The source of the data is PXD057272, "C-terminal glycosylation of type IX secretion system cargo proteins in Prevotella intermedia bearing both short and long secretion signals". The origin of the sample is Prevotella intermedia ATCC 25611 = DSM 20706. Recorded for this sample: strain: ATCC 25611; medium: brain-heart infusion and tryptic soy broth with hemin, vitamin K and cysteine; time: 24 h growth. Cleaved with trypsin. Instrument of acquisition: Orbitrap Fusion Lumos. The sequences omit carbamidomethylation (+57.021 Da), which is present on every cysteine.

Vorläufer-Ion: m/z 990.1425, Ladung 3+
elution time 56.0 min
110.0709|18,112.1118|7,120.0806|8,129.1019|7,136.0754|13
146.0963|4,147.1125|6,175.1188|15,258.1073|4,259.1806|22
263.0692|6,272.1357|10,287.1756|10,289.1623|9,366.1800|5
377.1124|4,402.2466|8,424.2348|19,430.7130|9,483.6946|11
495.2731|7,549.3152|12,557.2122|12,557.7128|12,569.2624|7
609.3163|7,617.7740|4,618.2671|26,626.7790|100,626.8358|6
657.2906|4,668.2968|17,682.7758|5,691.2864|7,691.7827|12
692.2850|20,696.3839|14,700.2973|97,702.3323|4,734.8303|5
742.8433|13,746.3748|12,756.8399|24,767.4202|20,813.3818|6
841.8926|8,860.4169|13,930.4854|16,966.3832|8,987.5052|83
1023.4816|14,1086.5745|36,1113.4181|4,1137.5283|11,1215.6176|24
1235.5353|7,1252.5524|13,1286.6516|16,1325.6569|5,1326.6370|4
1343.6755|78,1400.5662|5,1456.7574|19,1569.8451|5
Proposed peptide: (+26)-FLHANHNYNDM(ox)LLGAEVGYAFFINR
Estimated confidence: very likely
Theoretical neutral mass: 2967.4126 Da
Error: -2.3 ppm
Matched intensity: 87%
Stretches of unproven order: F1-L2
Marked peaks: {"110.0709": "immonium H", "120.0806": "immonium F", "136.0754": "immonium Y", "146.0963": "a1", "175.1188": "y1", "258.1073": "int. GAE", "259.1806": "a2", "263.0692": "int. DM(ox)", "272.1357": "y2-NH3", "287.1756": "b2", "289.1623": "y2", "366.1800": "int. AFF", "377.1124": "int. NDM(ox)", "402.2466": "y3", "424.2348": "b3", "430.7130": "b7++", "495.2731": "b4", "549.3152": "y4", "569.2624": "b9++", "609.3163": "b5", "617.7740": "b10-H2O++", "618.2671": "b10-NH3++", "626.7790": "b10++", "691.2864": "b11-H2O++", "691.7827": "b11-NH3++", "692.2850": "b11-NH3++ 13C", "696.3839": "y5", "700.2973": "b11++", "746.3748": "b6", "756.8399": "b12++", "767.4202": "y6", "813.3818": "b13++", "841.8926": "b14++", "860.4169": "b7", "930.4854": "y7", "987.5052": "y8", "1023.4816": "b8", "1086.5745": "y9", "1137.5283": "b9", "1215.6176": "y10", "1235.5353": "b10-NH3", "1252.5524": "b10", "1286.6516": "y11", "1325.6569": "y12-H2O", "1343.6755": "y12", "1456.7574": "y13", "1569.8451": "y14"}